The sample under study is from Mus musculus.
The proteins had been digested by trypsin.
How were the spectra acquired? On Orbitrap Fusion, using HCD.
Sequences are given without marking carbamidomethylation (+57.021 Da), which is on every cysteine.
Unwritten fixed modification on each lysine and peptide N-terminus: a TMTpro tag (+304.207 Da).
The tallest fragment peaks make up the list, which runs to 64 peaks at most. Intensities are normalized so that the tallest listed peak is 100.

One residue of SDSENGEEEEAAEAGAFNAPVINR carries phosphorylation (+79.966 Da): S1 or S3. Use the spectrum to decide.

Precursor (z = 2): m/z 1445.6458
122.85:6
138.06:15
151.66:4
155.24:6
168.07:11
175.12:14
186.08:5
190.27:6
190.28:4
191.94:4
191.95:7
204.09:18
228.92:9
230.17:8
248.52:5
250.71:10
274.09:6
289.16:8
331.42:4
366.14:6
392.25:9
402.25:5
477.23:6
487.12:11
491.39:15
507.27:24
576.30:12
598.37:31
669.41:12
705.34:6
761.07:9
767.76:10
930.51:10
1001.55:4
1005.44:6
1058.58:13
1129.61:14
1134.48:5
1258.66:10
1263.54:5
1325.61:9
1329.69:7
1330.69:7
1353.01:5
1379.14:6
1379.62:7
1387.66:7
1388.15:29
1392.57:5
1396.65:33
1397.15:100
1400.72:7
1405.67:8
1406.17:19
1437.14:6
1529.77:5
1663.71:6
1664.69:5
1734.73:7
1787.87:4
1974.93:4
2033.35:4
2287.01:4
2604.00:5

The site is S3, that is, SDS(+79.97)ENGEEEEAAEAGAFNAPVINR. On the basis of b1 at 392.25 and b2 at 507.27, the site that fits is S3, not S1.

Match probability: 99%
Ion assignments:
1397.15: parent-H3PO4++ M+1
1396.65: parent-H3PO4++
598.37: y5
507.27: b2
175.12: y1
1129.61: y11
1058.58: y10
576.30: b3-H3PO4
669.41: y6
930.51: y8
1258.66: y12
392.25: b1
289.16: y2
1400.72: y14
1330.69: y13 M+1
1329.69: y13
1734.73: b14-H3PO4
705.34: b4-H3PO4
1437.14: parent-NH3++
1663.71: b13-H3PO4
1005.44: b7-H3PO4
402.25: y3
1529.77: y15
1392.57: b10-H3PO4
1263.54: b9-H3PO4
1134.48: b8-H3PO4
1001.55: y9
1787.87: y17